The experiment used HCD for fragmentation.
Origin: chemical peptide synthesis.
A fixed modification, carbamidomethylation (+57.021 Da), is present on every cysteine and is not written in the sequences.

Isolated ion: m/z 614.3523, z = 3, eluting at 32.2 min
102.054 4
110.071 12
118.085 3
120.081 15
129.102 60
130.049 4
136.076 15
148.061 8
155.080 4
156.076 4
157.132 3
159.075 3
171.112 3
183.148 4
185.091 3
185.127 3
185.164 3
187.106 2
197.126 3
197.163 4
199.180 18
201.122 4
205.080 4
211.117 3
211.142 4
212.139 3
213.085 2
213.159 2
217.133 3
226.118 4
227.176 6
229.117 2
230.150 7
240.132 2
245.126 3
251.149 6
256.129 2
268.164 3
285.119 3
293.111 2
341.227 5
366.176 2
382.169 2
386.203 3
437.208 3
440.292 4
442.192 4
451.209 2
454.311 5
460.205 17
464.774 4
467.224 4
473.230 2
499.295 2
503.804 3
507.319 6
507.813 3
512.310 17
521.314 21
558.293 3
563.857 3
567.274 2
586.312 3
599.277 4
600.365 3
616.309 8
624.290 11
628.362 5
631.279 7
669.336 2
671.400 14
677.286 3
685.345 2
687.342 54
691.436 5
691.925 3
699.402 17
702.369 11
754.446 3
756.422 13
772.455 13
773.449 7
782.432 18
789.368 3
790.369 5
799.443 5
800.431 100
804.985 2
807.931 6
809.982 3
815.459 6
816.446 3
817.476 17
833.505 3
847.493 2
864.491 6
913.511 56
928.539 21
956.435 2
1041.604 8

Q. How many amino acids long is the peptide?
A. 18 residues in total.

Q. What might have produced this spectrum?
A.
  LLGRGMATKLLARPGTGE (0.99)

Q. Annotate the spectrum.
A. [(102.054, "imm. E"), (130.049, "y1-H2O"), (148.061, "y1"), (155.080, "PG internal"), (157.132, "LA-CO internal"), (159.075, "GT internal"), (171.112, "LG internal"), (185.127, "LA internal"), (199.180, "a2"), (205.080, "y2"), (212.139, "b4-NH3^2"), (227.176, "b2"), (230.150, "TK internal"), (256.129, "PGT internal"), (341.227, "LAR internal"), (440.292, "b4"), (442.192, "y5-H2O"), (454.311, "LLAR internal"), (460.205, "y5"), (464.774, "b9^2"), (512.310, "b10-H2O^2"), (521.314, "b10^2"), (599.277, "y6-NH3"), (600.365, "a6"), (616.309, "y6"), (628.362, "b6"), (669.336, "y7-H2O"), (671.400, "a7"), (687.342, "y7"), (691.436, "b13^2"), (699.402, "b7"), (772.455, "a8"), (782.432, "b8-H2O"), (799.443, "y16-NH3^2"), (800.431, "b8"), (807.931, "y16^2"), (809.982, "b16-H2O^2"), (847.493, "b17^2"), (864.491, "y17^2"), (913.511, "y9"), (928.539, "b9"), (1041.604, "b10")]